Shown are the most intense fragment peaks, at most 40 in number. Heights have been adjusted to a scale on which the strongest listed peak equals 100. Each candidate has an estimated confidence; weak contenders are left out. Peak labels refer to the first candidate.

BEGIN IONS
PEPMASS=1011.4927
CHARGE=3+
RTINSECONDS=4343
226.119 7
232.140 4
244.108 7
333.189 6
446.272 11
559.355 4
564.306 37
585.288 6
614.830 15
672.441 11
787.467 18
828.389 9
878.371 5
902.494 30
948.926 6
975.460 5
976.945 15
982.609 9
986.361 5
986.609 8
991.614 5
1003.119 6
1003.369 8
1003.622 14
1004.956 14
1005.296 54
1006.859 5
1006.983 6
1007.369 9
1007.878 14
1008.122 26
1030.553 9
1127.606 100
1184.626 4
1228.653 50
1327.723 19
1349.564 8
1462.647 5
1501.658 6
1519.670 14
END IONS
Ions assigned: 232.140 (y2), 333.189 (y3), 446.272 (y4), 559.355 (y5), 672.441 (y6), 787.467 (y7), 902.494 (y8), 1030.553 (y9), 1127.606 (y10), 564.306 (y10²⁺), 1228.653 (y11), 614.830 (y11²⁺), 1327.723 (y12), 585.288 (b5), 828.389 (b7), 975.460 (b8), 1349.564 (b12), 1462.647 (b13), 1519.670 (b14), 1501.658 (b14-H2O), 226.119 (internal PQ), 244.108 (internal GW)
Sequence: VLDQEGWFDSGDLGWVTPQN[Deamidated]DLILTGR
Estimated confidence: 99%
PTMs: deamidation on N20
Formula: C136H202N34O45
Bonds covered: 17 of 26
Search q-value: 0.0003
From protein: Long-chain-fatty-acid CoA ligase (slr1609, P73004)
Protein's organism: Synechocystis sp.
Neutral mass: 3031.456 Da

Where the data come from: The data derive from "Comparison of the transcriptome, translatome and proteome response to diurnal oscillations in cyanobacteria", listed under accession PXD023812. Biological source: Synechocystis sp. PCC 6803 substr. GT-I. Sample conditions: strain: PCC 6803 substrain GT-I; material: cells; medium: BG-11; setting: turbidostat photobioreactor, artificial day-night light regime, 7% CO2. Enzyme: trypsin. How were the spectra acquired? On Q Exactive HF, using HCD.